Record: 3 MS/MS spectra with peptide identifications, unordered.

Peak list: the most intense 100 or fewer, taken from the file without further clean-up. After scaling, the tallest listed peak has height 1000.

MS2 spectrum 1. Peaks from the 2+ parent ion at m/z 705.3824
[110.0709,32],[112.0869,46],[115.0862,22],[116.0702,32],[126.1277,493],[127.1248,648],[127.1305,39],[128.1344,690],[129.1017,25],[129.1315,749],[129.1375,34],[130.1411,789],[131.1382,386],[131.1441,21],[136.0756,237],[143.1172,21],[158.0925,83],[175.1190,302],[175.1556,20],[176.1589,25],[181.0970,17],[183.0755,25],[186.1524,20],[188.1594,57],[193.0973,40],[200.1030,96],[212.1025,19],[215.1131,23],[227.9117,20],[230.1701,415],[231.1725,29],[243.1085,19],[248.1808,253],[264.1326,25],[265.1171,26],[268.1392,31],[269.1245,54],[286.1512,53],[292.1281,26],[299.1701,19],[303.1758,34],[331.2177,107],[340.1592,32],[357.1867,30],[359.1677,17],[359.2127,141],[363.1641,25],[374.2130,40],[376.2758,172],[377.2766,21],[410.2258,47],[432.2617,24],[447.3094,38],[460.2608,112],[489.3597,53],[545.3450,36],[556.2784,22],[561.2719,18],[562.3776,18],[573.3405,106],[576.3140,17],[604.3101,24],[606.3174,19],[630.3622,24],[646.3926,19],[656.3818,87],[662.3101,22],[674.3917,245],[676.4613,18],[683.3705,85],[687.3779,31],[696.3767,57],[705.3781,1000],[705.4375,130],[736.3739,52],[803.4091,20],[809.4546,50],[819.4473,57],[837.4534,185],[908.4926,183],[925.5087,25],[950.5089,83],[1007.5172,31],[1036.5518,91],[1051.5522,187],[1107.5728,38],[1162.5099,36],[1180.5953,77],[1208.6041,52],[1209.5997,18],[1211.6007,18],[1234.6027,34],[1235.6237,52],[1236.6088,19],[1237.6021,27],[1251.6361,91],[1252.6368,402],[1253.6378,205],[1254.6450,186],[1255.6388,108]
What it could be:
- [TMT6plex]-ETLTYAQAQR (near certain)
Intensity explained: 73%; Measured neutral mass: 1408.750 Da
Assignments: y1 = 175.12, y2 = 303.18, y3 = 374.21, y6 = 736.37, y8 = 950.51, y9 = 1051.55, b1 = 359.21, b2 = 460.26, b3 = 573.34, b4 = 674.39, b5 = 837.45, b6 = 908.49, b7 = 1036.55, y1-NH3 = 158.09, y2-NH3 = 286.15, y3-NH3 = 357.19, y5-NH3 = 556.28, b4-H2O = 656.38, b5-H2O = 819.45, a1 = 331.22, a2 = 432.26, a3 = 545.35, a4 = 646.39, a5 = 809.45, p-H2O++ = 696.38, p++ = 705.38, AQ internal = 200.10, TY internal = 265.12, YAQ internal = 363.16, immonium R-NH3 = 112.09, immonium Y = 136.08, cleaved tag = 230.17, reporter ion = 126.13, reporter ion = 127.12, reporter ion = 127.13, reporter ion = 128.13, reporter ion = 129.13, reporter ion = 129.14, reporter ion = 130.14, reporter ion = 131.14, reporter ion = 131.14, cleaved tag M+1 = 231.17

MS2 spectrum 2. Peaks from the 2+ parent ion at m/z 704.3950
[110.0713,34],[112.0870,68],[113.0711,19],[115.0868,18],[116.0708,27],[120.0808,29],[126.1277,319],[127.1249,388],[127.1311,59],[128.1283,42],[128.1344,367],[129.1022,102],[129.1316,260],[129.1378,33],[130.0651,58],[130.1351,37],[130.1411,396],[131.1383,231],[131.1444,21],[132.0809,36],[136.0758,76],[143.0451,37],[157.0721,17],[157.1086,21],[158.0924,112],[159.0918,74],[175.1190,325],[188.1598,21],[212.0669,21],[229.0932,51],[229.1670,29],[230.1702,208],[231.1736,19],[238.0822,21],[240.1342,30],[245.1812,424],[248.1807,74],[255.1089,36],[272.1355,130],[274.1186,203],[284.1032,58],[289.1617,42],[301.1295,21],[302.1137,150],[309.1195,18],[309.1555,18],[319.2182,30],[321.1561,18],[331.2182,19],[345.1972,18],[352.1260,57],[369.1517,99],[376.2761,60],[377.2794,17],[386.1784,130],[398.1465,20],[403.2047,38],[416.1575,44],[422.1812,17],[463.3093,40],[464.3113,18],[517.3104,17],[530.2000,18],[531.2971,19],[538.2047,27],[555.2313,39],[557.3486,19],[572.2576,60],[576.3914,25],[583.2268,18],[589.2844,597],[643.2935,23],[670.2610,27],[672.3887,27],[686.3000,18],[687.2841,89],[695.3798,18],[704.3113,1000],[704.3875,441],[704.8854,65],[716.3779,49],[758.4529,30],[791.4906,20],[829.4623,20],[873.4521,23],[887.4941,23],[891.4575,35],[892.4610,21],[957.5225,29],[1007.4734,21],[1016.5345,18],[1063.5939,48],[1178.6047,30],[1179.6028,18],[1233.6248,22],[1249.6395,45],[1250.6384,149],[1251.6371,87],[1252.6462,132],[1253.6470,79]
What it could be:
- [TMT6plex]-DSVGQLQLYR (very likely)
Intensity explained: 36%; Measured neutral mass: 1406.775 Da
Assignments: y1 = 175.12, y9 = 1063.59, b1 = 345.20, b3 = 531.30, b5 = 716.38, b6 = 829.46, b7 = 957.52, y1-H2O = 157.11, y1-NH3 = 158.09, y2-NH3 = 321.16, immonium R-NH3 = 112.09, immonium Y = 136.08, cleaved tag = 230.17, reporter ion = 126.13, reporter ion = 127.12, reporter ion = 127.13, reporter ion = 128.13, reporter ion = 128.13, reporter ion = 129.13, reporter ion = 129.14, reporter ion = 130.14, reporter ion = 130.14, reporter ion = 131.14, reporter ion = 131.14, cleaved tag M+1 = 231.17

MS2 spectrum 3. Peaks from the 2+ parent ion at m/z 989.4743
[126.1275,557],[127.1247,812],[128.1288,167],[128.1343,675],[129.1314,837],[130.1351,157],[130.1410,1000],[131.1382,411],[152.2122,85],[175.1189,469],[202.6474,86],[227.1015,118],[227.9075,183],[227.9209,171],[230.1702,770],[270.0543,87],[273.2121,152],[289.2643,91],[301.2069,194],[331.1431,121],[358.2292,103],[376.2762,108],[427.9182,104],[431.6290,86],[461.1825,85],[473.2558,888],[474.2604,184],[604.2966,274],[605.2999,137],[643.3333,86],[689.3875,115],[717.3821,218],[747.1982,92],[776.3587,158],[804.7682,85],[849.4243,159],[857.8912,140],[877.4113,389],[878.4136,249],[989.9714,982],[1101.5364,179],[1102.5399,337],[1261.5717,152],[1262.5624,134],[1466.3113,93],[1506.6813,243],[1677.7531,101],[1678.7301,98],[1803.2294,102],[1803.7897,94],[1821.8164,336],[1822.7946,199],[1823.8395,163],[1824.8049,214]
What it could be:
- [TMT6plex]-AGDMIC[Carbamidomethyl]PEC[Carbamidomethyl]GLVVGDR (very likely)
Intensity explained: 65%; Measured neutral mass: 1976.934 Da
Assignments: y1 = 175.12, y10 = 1101.54, y11 = 1261.57, y15 = 1677.75, b1 = 301.21, b2 = 358.23, b3 = 473.26, b4 = 604.30, b5 = 717.38, b6 = 877.41, a1 = 273.21, a5 = 689.39, C[Carbamidomethyl]GL internal = 331.14, cleaved tag = 230.17, reporter ion = 126.13, reporter ion = 127.12, reporter ion = 128.13, reporter ion = 128.13, reporter ion = 129.13, reporter ion = 130.14, reporter ion = 130.14, reporter ion = 131.14, b3 M+1 = 474.26, b4 M+1 = 605.30, b6 M+1 = 878.41

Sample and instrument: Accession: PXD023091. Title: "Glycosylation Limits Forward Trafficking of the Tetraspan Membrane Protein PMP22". Organism(s): Homo sapiens. Sample conditions: strain: HEK293; material: cell lysate; treatment: anti-myc co-immunoprecipitation (PMP22 bait); extract: anti-myc immunoprecipitate; method: TMT 6-plex, MudPIT LC-MS/MS. Digestion was done with trypsin. MS/MS fragmentation: HCD.